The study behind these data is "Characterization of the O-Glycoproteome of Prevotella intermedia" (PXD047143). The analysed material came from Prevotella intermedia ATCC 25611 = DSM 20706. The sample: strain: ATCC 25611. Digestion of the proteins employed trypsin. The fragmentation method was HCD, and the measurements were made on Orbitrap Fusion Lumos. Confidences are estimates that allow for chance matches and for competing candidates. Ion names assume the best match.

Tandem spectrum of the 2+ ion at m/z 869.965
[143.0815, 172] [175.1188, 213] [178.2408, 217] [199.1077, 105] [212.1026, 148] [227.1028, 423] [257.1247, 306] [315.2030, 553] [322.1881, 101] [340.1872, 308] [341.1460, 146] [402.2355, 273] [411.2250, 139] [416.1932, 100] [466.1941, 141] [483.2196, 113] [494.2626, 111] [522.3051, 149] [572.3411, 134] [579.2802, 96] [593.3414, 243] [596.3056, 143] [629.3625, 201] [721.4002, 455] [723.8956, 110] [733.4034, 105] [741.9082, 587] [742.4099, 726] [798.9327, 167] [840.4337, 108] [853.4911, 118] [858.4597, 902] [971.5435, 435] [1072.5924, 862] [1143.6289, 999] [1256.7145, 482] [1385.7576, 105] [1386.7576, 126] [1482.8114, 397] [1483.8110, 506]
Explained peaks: y(1) +R at 175.1188; y(2) +F at 322.1881; y(4) +TV at 522.3051; y(5) +A at 593.3414; y(6) +Q at 721.4002; y(7) +H at 858.4597; y(8) +L at 971.5435; y(9) +T at 1072.5924; y(10) +A at 1143.6289; y(11) +L at 1256.7145; y(12) +E at 1385.7576; y(13) +P at 1482.8114; y(13)^2 at 741.9082; y(14)^2 +N at 798.9327; b(2) +AA at 143.0815; b(3) +N at 257.1247; b(5) +PE at 483.2196; b(6) +L at 596.3056; b(5)-NH3 at 466.1941; b(6)-NH3 at 579.2802; int PE-CO at 199.1077; int NP at 212.1026; int PE at 227.1028; int PEL at 340.1872; int NPE at 341.1460; int PELA at 411.2250; y(13)^2 iso1 at 742.4099; y(12) iso1 at 1386.7576; y(13) iso1 at 1483.8110
Best match: AANPELATLHQATVFR
Probability: 99%
Theoretical neutral mass: 1737.9162 Da | Matched intensity: 83% | Backbone bonds with an ion: 13 of 15 | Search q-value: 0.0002 | Precursor neutral mass: 1737.915 Da | Order not shown by the fragments: T13-V14